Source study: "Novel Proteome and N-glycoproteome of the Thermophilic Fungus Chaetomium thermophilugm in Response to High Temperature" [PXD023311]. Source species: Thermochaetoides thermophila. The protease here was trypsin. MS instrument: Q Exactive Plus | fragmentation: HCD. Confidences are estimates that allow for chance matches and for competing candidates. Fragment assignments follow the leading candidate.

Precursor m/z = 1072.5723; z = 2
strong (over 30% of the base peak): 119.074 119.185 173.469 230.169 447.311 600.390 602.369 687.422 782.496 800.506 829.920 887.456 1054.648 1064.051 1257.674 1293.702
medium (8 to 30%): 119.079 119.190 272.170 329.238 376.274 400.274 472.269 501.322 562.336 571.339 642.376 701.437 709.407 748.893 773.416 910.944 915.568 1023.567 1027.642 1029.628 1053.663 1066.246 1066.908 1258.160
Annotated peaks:
ion	m/z
b(6)	887.456
cleaved tag	230.169
y(9)	1257.674
y(2)	447.311
precursor-NH3^2	1064.051
b(4)	642.376
b(3)	571.339
b(5)	773.416
y(1)	376.274
b(2)	472.269
y(4)	709.407
y(7)	1023.567
y(3)	562.336
Peptide candidates:
1. [TMT6plex]-NQVAMNPHNTVFDAK[TMT6plex] (secure)
Mods: a TMT 6/10/11-plex tag on the N-terminus and a TMT 6/10/11-plex tag on K15 | Formula: C88[13C]8H152N24[15N]2O27S | Calculated mass: 2143.1250 Da | Protein: Heat shock protein 70-like protein (CTHT_0007430, G0RYP6) | Protein positions: 55-69 | Organism: Chaetomium thermophilum